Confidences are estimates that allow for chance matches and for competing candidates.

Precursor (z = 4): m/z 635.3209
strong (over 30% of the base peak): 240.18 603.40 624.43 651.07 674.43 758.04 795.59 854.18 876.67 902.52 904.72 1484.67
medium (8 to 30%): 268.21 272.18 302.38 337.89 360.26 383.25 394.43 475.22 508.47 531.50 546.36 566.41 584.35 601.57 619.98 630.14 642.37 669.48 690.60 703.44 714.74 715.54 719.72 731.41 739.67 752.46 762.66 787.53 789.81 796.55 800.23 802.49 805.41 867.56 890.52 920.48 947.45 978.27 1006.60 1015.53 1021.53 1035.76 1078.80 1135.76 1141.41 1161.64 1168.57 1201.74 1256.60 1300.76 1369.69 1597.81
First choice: [Carbamidomethyl]-PLDSNFTDYKVADIDLAGWGRK 80% or PLD[Carbamidomethyl]SNFTDYKVADIDLAGWGRK 5%
The fragments leave the site open.
Measured neutral mass: 2537.254 Da
Fragment ions for the leading candidate: 603.40 [y5] | 674.43 [y6] | 758.04 [y20^3+] | 904.72 [y16^2+] | 854.18 [y15^2+] | 876.67 [b15^2+] | 795.59 [y21^3+] | 651.07 [y12^2+] | 902.52 [y8] | 240.18 [a2] | 762.66 [b13^2+] | 787.53 [y7] | 731.41 [b6] | 978.27 [y17^2+] | 546.36 [y4] | 394.43 [y7^2+] | 719.72 [y19^3+] | 337.89 [y6^2+] | 947.45 [b8] | 1078.80 [y19^2+] | 531.50 [y14^3+] | 1201.74 [y11] | 601.57 [y11^2+] | 584.35 [b5] | 383.25 [b3] | 302.38 [y5^2+] | 690.60 [y18^3+] | 619.98 [b10^2+] | 867.56 [b15-18^2+] | 508.47 [y9^2+] | 669.48 [b11^2+] | 268.21 [b2] | 1015.53 [y9] | 1300.76 [y12] | 360.26 [y3]

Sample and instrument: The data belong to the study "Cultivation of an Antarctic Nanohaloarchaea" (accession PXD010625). Experimental condition: run type: fraction series; organism: Candidatus Nanohaloarchaeum antarcticus with Halorubrum lacusprofundi (enrichment co-culture); material: cells (whole cell protein extract); extract: SDS-PAGE gel slice, in-gel trypsin digest; fraction: gel slice below 52 kDa. Proteolytic enzyme: trypsin. Data acquired on Orbitrap Fusion Lumos. MS2 resolution: low (0.5 m/z tolerance).